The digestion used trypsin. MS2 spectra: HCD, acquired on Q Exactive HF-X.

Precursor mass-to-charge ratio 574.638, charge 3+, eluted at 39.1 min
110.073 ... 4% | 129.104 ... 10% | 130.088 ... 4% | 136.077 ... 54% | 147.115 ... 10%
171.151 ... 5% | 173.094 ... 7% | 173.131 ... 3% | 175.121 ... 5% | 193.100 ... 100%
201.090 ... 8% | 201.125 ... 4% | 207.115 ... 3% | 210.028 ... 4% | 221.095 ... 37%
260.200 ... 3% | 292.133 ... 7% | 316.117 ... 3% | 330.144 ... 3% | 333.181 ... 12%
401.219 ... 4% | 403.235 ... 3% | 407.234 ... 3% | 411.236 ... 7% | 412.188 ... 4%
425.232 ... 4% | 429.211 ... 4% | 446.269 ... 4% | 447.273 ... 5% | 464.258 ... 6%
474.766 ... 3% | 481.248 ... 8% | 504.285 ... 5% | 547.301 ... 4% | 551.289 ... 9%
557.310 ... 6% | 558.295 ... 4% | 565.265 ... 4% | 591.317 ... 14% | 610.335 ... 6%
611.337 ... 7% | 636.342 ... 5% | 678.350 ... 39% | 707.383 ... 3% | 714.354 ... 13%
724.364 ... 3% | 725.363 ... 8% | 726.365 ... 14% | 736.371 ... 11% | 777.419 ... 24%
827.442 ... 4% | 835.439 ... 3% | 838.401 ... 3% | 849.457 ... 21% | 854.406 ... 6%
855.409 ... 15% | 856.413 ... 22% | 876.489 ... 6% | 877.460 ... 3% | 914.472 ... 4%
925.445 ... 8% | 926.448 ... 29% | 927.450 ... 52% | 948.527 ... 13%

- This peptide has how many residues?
  16 residues long.

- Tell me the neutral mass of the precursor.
  Applying (m/z − 1.00728) × 3 yields 1720.892 Da.

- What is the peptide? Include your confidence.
  KYATTAATSLYSGPYK
How sure: firm

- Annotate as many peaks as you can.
  136.077 -> imm(Y); 714.354 -> y6; 147.115 -> y1; 129.104 -> y1-H2O; 551.289 -> y5; 464.258 -> b4; 636.342 -> b6; 130.088 -> y1-NH3; 914.472 -> y8; 827.442 -> y7; 407.234 -> y3; 707.383 -> b7; 877.460 -> b9-H2O

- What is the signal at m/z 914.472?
  The identity of the m/z 914.472 peak is y8: the last 8 residues (SLYSGPYK), charge 1+.

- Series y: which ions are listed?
  y1, y3, y5, y6, y7 and y8.

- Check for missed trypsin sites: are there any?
  1 altogether: after K1.